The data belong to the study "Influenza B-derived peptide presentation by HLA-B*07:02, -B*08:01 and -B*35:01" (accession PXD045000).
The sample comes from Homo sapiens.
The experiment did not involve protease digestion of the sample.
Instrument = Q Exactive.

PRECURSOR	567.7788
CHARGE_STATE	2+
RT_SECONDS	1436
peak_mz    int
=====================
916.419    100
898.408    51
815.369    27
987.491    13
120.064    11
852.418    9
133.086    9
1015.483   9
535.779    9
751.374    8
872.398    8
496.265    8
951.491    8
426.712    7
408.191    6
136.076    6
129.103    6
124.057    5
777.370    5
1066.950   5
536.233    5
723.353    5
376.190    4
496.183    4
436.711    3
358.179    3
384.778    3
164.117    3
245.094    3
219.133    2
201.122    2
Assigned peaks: y1 at 120.064 | y2 at 219.133 | y7 at 777.370 | y9 at 987.491 | b2 at 245.094 | b3 at 358.179 | b7 at 815.369 | b7^2+ at 408.191 | b8 at 916.419 | b9 at 1015.483 | y2-H2O at 201.122 | b4-H2O at 496.265 | b7-CH4SO at 751.374 | b8-CH4SO at 852.418 | b8-H2O at 898.408 | b9-CH4SO at 951.491 | parent-CH4SO^2+ at 535.779
Call: M[Oxidation]PIREGDTVT, confident
Modifications: oxidation on M1
Calculated monoisotopic mass: 1133.5387 Da
Intensity explained: 79%
Cleavages seen: 6 of 9
Neutral mass: 1133.543 Da